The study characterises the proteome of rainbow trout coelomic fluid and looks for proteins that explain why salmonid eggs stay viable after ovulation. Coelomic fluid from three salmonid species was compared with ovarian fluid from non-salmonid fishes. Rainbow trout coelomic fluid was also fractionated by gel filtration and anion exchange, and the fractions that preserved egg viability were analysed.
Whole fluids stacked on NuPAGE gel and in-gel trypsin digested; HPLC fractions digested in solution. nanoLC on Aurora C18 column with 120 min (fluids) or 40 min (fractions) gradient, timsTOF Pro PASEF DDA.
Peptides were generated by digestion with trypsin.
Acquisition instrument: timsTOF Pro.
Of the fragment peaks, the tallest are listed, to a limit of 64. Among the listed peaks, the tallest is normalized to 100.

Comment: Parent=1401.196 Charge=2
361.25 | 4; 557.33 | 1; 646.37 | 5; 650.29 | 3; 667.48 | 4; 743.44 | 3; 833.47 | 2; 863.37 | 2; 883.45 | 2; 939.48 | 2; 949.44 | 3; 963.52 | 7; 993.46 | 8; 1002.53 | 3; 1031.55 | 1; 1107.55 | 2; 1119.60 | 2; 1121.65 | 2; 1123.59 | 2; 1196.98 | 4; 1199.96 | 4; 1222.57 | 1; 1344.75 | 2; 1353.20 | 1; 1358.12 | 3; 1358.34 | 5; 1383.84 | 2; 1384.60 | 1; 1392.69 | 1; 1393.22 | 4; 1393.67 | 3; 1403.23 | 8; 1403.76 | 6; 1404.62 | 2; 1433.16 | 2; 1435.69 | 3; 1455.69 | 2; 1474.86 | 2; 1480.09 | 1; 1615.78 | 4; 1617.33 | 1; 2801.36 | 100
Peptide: C[+57.0215]LFQTTELLVC[+57.0215]STEGVMSVVADITK (fairly confident)
Chemical formula: C120H201N29O41S3; Backbone bonds with an ion: 6 of 24; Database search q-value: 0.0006; Measured neutral mass: 2800.377 Da
Explained peaks:
ion	m/z
y3	361.25
y6	646.37
b5	650.29
b7-NH3	863.37
y9	963.52
b8	993.46
y11	1119.60
p-NH3++	1392.69
b12-NH3	1435.69
p	2801.36